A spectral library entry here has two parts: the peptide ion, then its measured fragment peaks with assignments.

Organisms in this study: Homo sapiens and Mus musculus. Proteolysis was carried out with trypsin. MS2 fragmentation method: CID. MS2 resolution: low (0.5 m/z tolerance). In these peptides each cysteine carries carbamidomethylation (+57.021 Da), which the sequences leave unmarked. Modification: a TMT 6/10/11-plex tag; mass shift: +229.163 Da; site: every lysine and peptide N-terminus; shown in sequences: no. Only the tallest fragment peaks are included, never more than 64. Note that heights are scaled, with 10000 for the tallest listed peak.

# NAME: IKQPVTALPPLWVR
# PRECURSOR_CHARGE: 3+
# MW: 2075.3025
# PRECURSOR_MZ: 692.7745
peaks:
230.11(456) 336.44(565) 350.70(1127)[b2++] 384.43(1022)[y6++]
401.00(1843) 414.72(2708)[b3++] 415.51(331) 441.90(302)
490.47(310) 498.93(1680) 499.67(590) 512.90(5186)[b5++]
514.04(447) 529.23(333) 530.44(773) 541.70(638)
549.27(615) 563.54(3069)[b6++] 565.67(300) 576.89(309)
585.29(470) 590.07(1295)[b7-H2O++] 593.23(348) 599.14(7793)[b7++]
600.39(729) 638.37(469) 641.71(1725) 646.98(300)
653.97(302) 655.62(10000)[b8++] 656.47(824) 664.89(687)
671.02(503) 672.54(313)[a2] 673.46(471) 675.44(331)
678.21(353) 682.53(463) 687.12(817) 703.72(579)
707.48(387) 750.66(296) 767.46(7612)[y6] 768.53(3362)[y6 iso1]
769.34(533) 828.55(684)[b3] 867.62(1301)[y13++] 869.13(417)
880.21(906)[y7] 888.40(320) 924.22(392) 951.53(717)
952.41(884) 959.70(2266) 960.59(2080) 961.69(3628)
962.74(306) 1024.50(351)[b5] 1052.44(1572)[y9] 1053.65(1531)
1153.60(400) 1248.68(801)[y11] 1309.84(706)[b8] 1310.67(681)[b8 iso1]
//
Certainty: near certain